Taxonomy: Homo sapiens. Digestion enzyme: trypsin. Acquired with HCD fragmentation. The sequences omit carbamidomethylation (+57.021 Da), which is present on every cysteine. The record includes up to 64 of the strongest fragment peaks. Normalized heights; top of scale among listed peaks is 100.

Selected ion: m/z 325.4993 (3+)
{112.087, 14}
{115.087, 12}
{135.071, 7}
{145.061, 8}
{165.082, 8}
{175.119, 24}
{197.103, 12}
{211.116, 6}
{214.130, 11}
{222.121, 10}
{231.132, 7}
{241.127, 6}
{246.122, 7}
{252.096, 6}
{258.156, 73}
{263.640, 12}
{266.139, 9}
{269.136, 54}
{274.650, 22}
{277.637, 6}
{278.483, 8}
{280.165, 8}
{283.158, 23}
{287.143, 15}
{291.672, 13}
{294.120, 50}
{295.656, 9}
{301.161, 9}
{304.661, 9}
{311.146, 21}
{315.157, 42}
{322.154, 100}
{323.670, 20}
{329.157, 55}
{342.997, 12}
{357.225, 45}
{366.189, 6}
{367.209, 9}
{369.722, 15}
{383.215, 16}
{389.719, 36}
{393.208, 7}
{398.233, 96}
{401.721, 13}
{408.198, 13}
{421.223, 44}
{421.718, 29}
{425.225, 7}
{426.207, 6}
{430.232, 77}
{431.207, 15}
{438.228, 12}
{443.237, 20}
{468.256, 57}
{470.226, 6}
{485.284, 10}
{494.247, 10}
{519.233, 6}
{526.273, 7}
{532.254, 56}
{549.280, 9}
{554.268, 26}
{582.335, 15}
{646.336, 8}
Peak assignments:
322.154: y2
398.233: y7-CH4SO^2+
430.232: y7^2+
258.156: y2-CH4SO
532.254: y4-NH3
329.157: b3
357.225: y3-CH4SO
421.223: y3
315.157: y5-NH3^2+
421.718: y7-NH3^2+
554.268: b5
175.119: y1
311.146: b3-H2O
323.670: y5^2+
582.335: y5-CH4SO
369.722: y6-CH4SO^2+
112.087: imm. R-NH3
401.721: y6^2+
408.198: b4-H2O
291.672: y5-CH4SO^2+
214.130: internal GR
485.284: y4-CH4SO
301.161: a3
549.280: y4
646.336: y5
145.061: a2
165.082: b3^2+
393.208: y6-NH3^2+
526.273: a5
277.637: b5^2+
426.207: b4
211.116: y3^2+
Best hit: DGRPQVM[Oxidation]R
How sure: high
Share of listed intensity explained: 64%
Source protein: Tenascin-X (TNXB, P22105)